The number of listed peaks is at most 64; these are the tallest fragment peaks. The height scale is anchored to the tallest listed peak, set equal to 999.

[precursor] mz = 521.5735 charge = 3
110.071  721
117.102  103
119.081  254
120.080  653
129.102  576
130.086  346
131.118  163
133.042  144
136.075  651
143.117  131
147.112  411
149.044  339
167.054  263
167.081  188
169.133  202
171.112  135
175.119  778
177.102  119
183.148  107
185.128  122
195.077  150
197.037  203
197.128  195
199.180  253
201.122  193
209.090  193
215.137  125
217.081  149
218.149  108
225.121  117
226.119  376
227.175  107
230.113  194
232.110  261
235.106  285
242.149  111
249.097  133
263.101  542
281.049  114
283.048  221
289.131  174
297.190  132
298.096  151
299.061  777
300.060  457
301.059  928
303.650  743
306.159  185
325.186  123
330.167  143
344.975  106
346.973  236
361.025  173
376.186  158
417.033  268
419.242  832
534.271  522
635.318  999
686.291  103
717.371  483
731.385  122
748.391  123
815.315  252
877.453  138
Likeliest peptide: LQHC(cam)M(ox)ELTDLMR - very strong, 99%
PTMs: carbamidomethylation on C4 and oxidation on M5
Formula: C63H107N19O21S3
Intensity explained: 28%
Cleavages seen: 8 of 11
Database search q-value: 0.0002
Order not fixed by the main ion series: L1-Q2, H3-M5
Annotation: imm. H at 110.071 | imm. C(cam) at 133.042 | y1 at 175.119 | b2-NH3 at 225.121 | b2 at 242.149 | y2-NH3 at 289.131 | y2 at 306.159 | internal LTD at 330.167 | y3 at 419.242 | y4 at 534.271 | y5 at 635.318 | b11-NH3++ at 686.291 | b6 at 815.315 | y7 at 877.453

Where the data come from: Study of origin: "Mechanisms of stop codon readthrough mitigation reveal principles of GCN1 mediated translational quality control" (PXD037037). The study's record names Caenorhabditis elegans and Homo sapiens. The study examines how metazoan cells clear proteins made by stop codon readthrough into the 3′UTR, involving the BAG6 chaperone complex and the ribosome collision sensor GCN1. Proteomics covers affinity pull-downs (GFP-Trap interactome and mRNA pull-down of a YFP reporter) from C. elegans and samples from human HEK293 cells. The protease here was trypsin. Acquired on Q Exactive HF with HCD.